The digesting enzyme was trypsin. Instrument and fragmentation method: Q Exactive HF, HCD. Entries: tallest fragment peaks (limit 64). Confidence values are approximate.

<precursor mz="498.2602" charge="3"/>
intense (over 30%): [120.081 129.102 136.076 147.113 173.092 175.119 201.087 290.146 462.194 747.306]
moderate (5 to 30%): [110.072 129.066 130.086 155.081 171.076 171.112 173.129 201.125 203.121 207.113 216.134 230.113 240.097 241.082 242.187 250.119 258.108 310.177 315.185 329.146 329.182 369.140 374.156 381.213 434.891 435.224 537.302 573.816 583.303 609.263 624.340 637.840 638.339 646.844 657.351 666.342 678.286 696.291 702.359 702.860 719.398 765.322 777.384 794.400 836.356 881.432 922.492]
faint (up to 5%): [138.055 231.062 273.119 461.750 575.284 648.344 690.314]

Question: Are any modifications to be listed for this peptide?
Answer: No.

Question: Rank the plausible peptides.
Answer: AEEQLKQEGVAYK
Assignment confidence: high, 99%
Close rivals: none in contention

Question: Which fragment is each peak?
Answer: 129.102 is y1-H2O; 130.086 is y1-NH3; 136.076 is imm(Y); 147.113 is y1; 173.092 is a2; 201.087 is b2; 310.177 is y2; 381.213 is y3; 461.750 is y8²⁺; 537.302 is y5; 573.816 is y10-NH3²⁺; 583.303 is b11-H2O²⁺; 637.840 is y11-H2O²⁺; 638.339 is y11-NH3²⁺; 646.844 is y11²⁺; 648.344 is y6-H2O; 666.342 is y6; 702.359 is y12-H2O²⁺; 702.860 is y12-NH3²⁺; 777.384 is y7-NH3; 794.400 is y7; 922.492 is y8

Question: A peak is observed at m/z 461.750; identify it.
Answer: Peak at m/z 461.750, assigned y8²⁺: the last 8 residues (KQEGVAYK), charge 2+.

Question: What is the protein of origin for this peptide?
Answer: Dihydrolipoyl dehydrogenase, mitochondrial (dld-1, O17953), residues 390 to 402.

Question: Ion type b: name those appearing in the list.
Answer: b2.

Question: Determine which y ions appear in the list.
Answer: y1, y2, y3, y5, y6, y7, y8 and y11.